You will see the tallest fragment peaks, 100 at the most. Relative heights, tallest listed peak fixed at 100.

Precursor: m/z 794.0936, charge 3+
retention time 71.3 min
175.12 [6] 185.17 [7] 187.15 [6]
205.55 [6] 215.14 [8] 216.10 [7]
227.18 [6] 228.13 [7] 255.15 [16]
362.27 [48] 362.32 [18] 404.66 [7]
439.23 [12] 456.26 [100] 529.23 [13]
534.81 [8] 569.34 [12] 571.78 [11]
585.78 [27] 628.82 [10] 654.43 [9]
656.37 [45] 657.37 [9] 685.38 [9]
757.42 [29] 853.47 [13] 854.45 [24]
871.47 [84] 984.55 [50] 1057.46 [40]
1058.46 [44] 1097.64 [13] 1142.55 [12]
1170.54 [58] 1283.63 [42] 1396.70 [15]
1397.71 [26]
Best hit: IGSESLHDW(diox)IILLNTSIPSPR
Chance of being right: 75%
Matched peaks: 175.12 = y1, 456.26 = y4, 569.34 = y5, 656.37 = y6, 757.42 = y7, 871.47 = y8, 984.55 = y9, 1097.64 = y10, 1057.46 = b9, 529.23 = b9^2+, 1170.54 = b10, 585.78 = b10^2+, 1283.63 = b11, 1396.70 = b12, 255.15 = y2-17, 439.23 = y4-17, 853.47 = y8-18, 854.45 = y8-17, 1142.55 = a10, 216.10 = int(NT), 227.18 = int(II), 228.13 = int(LN), 1058.46 = b9 iso1, 1397.71 = b12 iso1

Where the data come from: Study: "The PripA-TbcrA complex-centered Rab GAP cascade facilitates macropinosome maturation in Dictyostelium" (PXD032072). The sample was obtained from Dictyostelium discoideum. Proteolysis: trypsin. The instrument was Q Exactive, and the fragmentation method was HCD.